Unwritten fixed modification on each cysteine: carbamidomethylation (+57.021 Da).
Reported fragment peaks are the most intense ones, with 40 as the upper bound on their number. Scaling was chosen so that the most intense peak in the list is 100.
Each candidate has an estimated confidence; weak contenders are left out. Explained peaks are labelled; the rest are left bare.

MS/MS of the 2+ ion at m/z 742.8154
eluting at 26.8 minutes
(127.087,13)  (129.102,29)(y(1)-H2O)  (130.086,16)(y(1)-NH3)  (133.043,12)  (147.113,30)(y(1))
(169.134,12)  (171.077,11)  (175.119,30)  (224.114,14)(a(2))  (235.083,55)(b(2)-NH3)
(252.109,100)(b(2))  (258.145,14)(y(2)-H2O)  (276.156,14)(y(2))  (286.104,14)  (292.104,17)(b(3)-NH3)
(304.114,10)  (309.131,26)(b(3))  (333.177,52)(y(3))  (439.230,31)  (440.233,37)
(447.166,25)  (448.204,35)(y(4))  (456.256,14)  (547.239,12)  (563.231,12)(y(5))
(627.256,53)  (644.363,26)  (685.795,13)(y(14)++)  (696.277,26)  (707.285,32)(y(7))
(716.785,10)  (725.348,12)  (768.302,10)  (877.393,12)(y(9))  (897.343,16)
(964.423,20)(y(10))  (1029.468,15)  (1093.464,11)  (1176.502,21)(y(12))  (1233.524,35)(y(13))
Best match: NHGPDSGIGSDN[Deamidated]GEK
ID confidence: firm
Could also be: none found
Mods: deamidation on N12; Bond coverage: 11 of 14; From protein: Leucine-rich repeat and calponin homology domain-containing protein 2 (LRCH2, Q5VUJ6); Location: 342-356; Taxon: Homo sapiens; Neutral mass: 1483.616 Da

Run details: Origin (species): Homo sapiens. The sample: clinical group: histologically normal; time: fetal; material: brain; extract: basic reversed-phase peptide fractionation; method: basic reversed-phase fractionation, LTQ Orbitrap Elite; fraction: 19. Digestion was done with trypsin. Fragmentation technique: HCD.